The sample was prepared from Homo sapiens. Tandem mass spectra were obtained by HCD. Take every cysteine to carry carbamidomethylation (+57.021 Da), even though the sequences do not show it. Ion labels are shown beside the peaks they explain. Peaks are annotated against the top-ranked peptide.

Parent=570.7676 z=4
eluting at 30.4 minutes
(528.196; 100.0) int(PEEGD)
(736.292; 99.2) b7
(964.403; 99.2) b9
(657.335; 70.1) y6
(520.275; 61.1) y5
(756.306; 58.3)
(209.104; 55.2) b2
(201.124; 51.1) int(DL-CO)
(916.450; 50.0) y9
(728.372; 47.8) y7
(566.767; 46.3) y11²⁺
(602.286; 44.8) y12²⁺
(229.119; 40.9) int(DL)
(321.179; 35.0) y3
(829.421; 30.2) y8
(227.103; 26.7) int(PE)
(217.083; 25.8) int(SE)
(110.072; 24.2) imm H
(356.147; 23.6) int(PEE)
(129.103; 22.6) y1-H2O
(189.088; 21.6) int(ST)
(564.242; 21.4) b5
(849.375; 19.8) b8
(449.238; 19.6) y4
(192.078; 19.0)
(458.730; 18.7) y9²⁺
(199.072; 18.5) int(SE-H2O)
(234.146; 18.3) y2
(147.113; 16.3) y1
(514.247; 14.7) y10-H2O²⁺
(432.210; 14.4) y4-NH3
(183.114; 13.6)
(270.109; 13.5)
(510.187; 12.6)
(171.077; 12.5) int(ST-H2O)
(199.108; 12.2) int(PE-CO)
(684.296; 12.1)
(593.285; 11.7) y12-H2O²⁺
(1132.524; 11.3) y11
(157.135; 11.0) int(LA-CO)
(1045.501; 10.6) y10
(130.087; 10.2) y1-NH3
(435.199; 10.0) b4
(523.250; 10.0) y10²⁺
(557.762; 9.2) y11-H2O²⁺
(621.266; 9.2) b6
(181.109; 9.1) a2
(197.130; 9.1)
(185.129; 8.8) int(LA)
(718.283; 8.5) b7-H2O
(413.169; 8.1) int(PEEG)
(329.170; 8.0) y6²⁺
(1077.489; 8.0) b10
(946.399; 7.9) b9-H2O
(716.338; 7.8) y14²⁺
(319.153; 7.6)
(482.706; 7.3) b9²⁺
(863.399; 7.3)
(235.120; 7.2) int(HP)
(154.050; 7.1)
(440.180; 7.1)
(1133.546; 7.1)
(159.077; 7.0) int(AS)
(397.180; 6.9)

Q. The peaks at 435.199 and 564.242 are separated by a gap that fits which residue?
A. They sit 129.043 apart, and that matches glutamate (E) (residue mass 129.043).

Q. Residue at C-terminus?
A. Lysine [K].

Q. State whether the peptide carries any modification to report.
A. Negative.

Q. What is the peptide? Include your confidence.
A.
1. AHPEEGDLDLASESTAHAQSSK (confidence 0.99)

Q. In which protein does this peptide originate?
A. Scaffold attachment factor B1 (SAFB, Q15424), residues 264 to 285; it is shared, with other genes numbering 1.